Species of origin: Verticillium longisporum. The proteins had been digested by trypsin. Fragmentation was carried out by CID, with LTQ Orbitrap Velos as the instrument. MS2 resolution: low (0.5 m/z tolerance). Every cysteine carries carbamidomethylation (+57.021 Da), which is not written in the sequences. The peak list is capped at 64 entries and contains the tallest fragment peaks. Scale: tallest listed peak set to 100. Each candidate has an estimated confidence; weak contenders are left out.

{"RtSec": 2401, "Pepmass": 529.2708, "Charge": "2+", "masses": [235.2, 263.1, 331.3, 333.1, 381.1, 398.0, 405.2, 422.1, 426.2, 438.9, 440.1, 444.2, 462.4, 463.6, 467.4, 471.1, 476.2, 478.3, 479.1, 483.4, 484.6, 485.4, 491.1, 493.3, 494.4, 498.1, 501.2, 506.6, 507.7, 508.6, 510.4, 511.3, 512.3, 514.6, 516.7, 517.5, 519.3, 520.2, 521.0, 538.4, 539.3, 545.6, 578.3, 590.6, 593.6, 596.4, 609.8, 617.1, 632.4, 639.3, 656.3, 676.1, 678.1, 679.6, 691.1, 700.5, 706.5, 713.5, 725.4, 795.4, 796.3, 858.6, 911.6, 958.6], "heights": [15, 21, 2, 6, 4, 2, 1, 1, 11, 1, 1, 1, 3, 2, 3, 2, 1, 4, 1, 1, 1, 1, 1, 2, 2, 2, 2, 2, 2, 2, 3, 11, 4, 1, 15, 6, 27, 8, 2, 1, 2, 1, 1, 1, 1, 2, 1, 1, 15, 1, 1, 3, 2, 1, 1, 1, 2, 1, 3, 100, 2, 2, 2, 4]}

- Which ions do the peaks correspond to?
    795.4 y6
  519.3 y4
  263.1 b2
  235.2 a2
  632.4 y5
  511.3 a4
  426.2 b3
  520.2 y4+i
  333.1 y2
  958.6 y7
  725.4 b6
  462.4 y3
  539.3 b4
  596.4 b5
  796.3 y6+i

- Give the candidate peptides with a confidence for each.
  VYYLGEWK
Probability correct: 0.99

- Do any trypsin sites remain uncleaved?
  No missed cleavages.

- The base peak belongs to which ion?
  The ion y6 gives the peak at m/z 795.4; it corresponds to the last 6 residues (YLGEWK), charge 1+.